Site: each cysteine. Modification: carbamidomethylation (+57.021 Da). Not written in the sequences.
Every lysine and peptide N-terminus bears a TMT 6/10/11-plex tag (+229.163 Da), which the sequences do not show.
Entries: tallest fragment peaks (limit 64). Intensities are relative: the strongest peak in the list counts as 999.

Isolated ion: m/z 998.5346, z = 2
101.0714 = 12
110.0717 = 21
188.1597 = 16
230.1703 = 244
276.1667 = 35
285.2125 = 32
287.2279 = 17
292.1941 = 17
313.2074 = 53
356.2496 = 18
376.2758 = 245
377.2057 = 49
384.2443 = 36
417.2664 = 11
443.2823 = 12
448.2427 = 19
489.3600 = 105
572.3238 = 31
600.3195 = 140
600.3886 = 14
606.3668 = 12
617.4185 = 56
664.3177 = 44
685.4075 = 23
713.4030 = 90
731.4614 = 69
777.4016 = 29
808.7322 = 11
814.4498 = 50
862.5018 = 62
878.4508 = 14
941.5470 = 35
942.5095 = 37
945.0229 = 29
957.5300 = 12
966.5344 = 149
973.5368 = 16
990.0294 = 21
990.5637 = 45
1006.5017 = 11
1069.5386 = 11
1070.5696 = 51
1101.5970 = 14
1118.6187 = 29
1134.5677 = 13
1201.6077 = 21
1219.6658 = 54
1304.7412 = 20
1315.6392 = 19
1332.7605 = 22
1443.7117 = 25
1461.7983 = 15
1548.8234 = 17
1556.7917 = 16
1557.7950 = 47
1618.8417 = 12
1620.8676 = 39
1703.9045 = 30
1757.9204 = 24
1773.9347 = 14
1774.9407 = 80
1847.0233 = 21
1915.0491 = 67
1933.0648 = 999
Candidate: M(ox)ASEITQQMNQIK
Estimated probability: 0.99
Modified residues: oxidation on M1
Theoretical neutral mass: 1995.0535 Da
Cleavages seen: 12 of 12
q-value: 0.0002
Protein's organism: Staphylococcus aureus
Measured neutral mass: 1995.055 Da
Order not shown by the fragments: none
Ions assigned: [(376.2758, "y1+"), (489.3600, "y2+"), (617.4185, "y3+"), (731.4614, "y4+"), (862.5018, "y5+"), (990.5637, "y6+"), (1118.6187, "y7+"), (1219.6658, "y8+"), (1332.7605, "y9+"), (1461.7983, "y10+"), (1548.8234, "y11+"), (377.2057, "b1+"), (448.2427, "b2+"), (664.3177, "b4+"), (777.4016, "b5+"), (878.4508, "b6+"), (1006.5017, "b7+"), (1134.5677, "b8+"), (600.3886, "y3-NH3+"), (973.5368, "y6-NH3+"), (1101.5970, "y7-NH3+"), (384.2443, "b2-CH4SO+"), (600.3195, "b4-CH4SO+"), (713.4030, "b5-CH4SO+"), (814.4498, "b6-CH4SO+"), (942.5095, "b7-CH4SO+"), (1070.5696, "b8-CH4SO+"), (1201.6077, "b9-CH4SO+"), (1443.7117, "b11-CH4SO+"), (1556.7917, "b12-CH4SO+"), (966.5344, "prec-CH4SO++"), (990.0294, "prec-NH3++"), (101.0714, "Q immonium"), (230.1703, "tag ion")]

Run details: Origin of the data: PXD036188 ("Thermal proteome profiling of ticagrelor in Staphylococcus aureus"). Sample species: Staphylococcus aureus. Proteins were subjected to digestion with trypsin. Acquisition instrument: Q Exactive.